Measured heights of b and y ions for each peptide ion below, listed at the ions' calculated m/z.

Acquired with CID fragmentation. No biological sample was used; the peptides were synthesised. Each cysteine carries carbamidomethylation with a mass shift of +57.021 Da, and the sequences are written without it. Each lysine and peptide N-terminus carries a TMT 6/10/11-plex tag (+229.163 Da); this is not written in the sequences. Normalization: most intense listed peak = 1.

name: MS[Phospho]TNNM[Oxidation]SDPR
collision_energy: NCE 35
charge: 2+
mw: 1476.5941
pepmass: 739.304
mz: [272.172,361.211,528.209,621.266,849.352,857.343,950.400,1004.378,1091.410,1206.437]
RelativeIntensity: [0.880,0.010,0.020,0.020,0.010,0.010,0.070,0.010,0.040,1.000]
annotation: ["y2","b1","b2","y5","y7","b5","y8","b6","b7","b8"]

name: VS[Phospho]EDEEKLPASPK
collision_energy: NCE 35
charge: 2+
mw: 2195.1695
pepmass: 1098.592
mz: [376.276,473.328,496.237,560.361,599.900,625.280,631.398,664.421,728.450,734.870,740.307,786.456,818.915,841.534,850.977,862.431,869.349,910.958,934.476,998.392,1198.792,1327.835,1355.650,1456.878,1468.734,1571.905,1636.823,1700.947,1723.856]
RelativeIntensity: [0.090,0.330,0.070,0.070,0.010,0.010,0.020,0.020,0.400,0.010,0.040,0.030,0.010,0.080,0.030,0.030,0.030,1.000,0.050,0.070,0.060,0.030,0.030,0.110,0.140,0.030,0.030,0.020,0.020]
annotation: ["y1","y2","b2","y3","y7++","b3","y4","y8++","y5","b8++","b4","y10++","b10++","y6","y11++","b11++","b5","b12++","y12++","b6","y7","y8","b7","y9","b8","y10","b10","y11","b11"]

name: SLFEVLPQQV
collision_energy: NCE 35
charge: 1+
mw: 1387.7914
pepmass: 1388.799
mz: [430.286,471.256,577.355,584.340,706.397,805.466,918.550,1015.603,1143.661,1271.720]
RelativeIntensity: [0.020,0.020,0.070,0.010,0.380,0.530,1.000,0.020,0.070,0.120]
annotation: ["b2","y4","b3","y5","b4","b5","b6","b7","b8","b9"]

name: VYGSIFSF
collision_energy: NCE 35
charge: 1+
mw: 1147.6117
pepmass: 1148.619
mz: [329.239,492.302,549.323,636.355,749.440,820.388,896.508,983.540]
RelativeIntensity: [0.060,0.170,0.170,0.640,0.860,0.090,1.000,0.940]
annotation: ["b1","b2","b3","b4","b5","y7","b6","b7"]

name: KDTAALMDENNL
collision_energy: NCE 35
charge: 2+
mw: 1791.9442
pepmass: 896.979
mz: [529.834,587.428,595.354,604.257,652.868,702.455,717.389,735.298,774.411,803.503,831.432,848.382,874.540,919.419,945.577,1058.661,1091.504,1189.702,1304.728,1433.771,1547.814]
RelativeIntensity: [0.140,0.070,0.110,0.040,1.000,0.240,0.280,0.020,0.380,0.030,0.940,0.020,0.140,0.020,0.120,0.140,0.030,0.090,0.070,0.040,0.010]
annotation: ["b6++","b1","b7++","y5","b8++","b2","b9++","y6","b10++","b3","b11++","y7","b4","y8","b5","b6","y10","b7","b8","b9","b10"]

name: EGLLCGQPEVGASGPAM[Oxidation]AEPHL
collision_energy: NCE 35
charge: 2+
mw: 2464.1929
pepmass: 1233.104
mz: [359.213,366.214,416.234,495.256,529.318,566.293,642.402,713.329,784.366,802.433,803.880,832.391,859.455,881.419,938.440,968.948,987.513,1025.472,1054.001,1084.566,1096.509,1153.531,1167.556,1213.608,1252.599,1312.677,1369.698,1381.642,1440.735,1478.694,1527.767,1584.789,1663.774,1752.879,1899.914,1970.951]
RelativeIntensity: [0.020,0.150,0.060,0.040,0.120,0.060,0.170,0.050,0.010,0.150,0.010,0.010,0.090,0.090,0.140,0.020,1.000,0.170,0.010,0.020,0.080,0.390,0.450,0.210,0.100,0.510,0.150,0.020,0.250,0.620,0.260,0.190,0.110,0.100,0.040,0.080]
annotation: ["b1","y3","b2","y4","b3","y5","b4","y6","y7","b5","y16++","y17++","b6","y8","y9","y19++","b7","y10","y21++","b8","y11","y12","b21++","b9","y13","b10","b11","y14","b12","y15","b13","b14","y17","b16","b17","b18"]

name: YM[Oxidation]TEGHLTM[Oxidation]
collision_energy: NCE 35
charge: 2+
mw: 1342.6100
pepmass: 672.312
mz: [267.101,380.185,393.234,482.723,517.244,539.265,540.269,574.265,589.789,641.317,770.359,804.356,827.381,964.440,1077.524,1178.571]
RelativeIntensity: [0.130,0.060,0.010,0.510,0.060,0.510,0.120,0.090,0.910,1.000,0.130,0.010,0.070,0.240,0.300,0.030]
annotation: ["y2","y3","b1","b6++","y4","b7++","b2","y5","b8++","b3","b4","y7","b5","b6","b7","b8"]

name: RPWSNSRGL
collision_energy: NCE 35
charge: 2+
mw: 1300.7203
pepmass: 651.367
mz: [216.632,345.224,386.271,432.257,435.743,479.259,546.299,557.309,585.820,633.331,669.403,756.435,819.411,870.478,916.464,957.510]
RelativeIntensity: [0.010,0.080,0.330,0.030,0.020,0.030,0.030,0.240,0.370,0.260,0.020,0.010,0.010,0.040,1.000,0.020]
annotation: ["y4++","y3","b1","y4","b5++","b6++","y5","b7++","b8++","y6","b3","b4","y7","b5","y8","b6"]

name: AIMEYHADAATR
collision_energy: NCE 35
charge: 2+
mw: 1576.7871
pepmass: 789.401
mz: [276.167,301.207,302.656,347.204,414.291,418.241,487.752,517.239,523.271,533.268,545.332,580.784,604.305,616.303,651.821,674.374,702.345,741.364,837.438,904.427,974.497,1033.470,1045.534,1160.561,1164.510,1231.598,1277.594,1302.635,1403.683]
RelativeIntensity: [0.010,0.240,0.020,0.050,0.270,0.970,0.080,0.050,0.080,0.070,0.230,0.410,0.200,0.230,0.220,0.610,0.430,0.430,0.340,0.390,0.210,0.290,0.120,1.000,0.450,0.100,0.240,0.070,0.070]
annotation: ["y2","b1","y6++","y3","b2","y4","b6++","y9++","b7++","y5","b3","b8++","y6","b9++","b10++","b4","b11++","y7","b5","y8","b6","y9","b7","b8","y10","b9","y11","b10","b11"]

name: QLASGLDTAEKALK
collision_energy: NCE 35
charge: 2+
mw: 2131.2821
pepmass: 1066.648
mz: [358.229,376.276,471.313,489.360,542.350,560.397,609.895,629.382,686.403,723.950,752.461,786.953,795.977,799.488,822.472,831.496,879.014,888.038,914.514,917.655,1015.562,1046.697,1117.734,1215.642,1218.782,1333.809,1446.893,1503.915,1572.900,1590.947,1643.937,1661.984,1757.021,1775.068]
RelativeIntensity: [0.214,0.452,0.190,0.214,0.310,0.095,0.381,0.143,0.214,0.071,0.071,0.143,0.095,0.167,0.190,0.119,0.286,0.119,0.976,0.428,0.738,0.167,0.143,0.238,1.000,0.310,0.095,0.214,0.143,0.405,0.262,0.286,0.381,0.310]
annotation: ["b1","y1","b2","y2","b3","y3","y7++","b4","b5","y9++","y10++","b11++","y11++","b6","b12++","y12++","b13++","y13++","b7","y4","b8","y5","y6","b10","y7","y8","y9","y10","b11","y11","b12","y12","b13","y13"]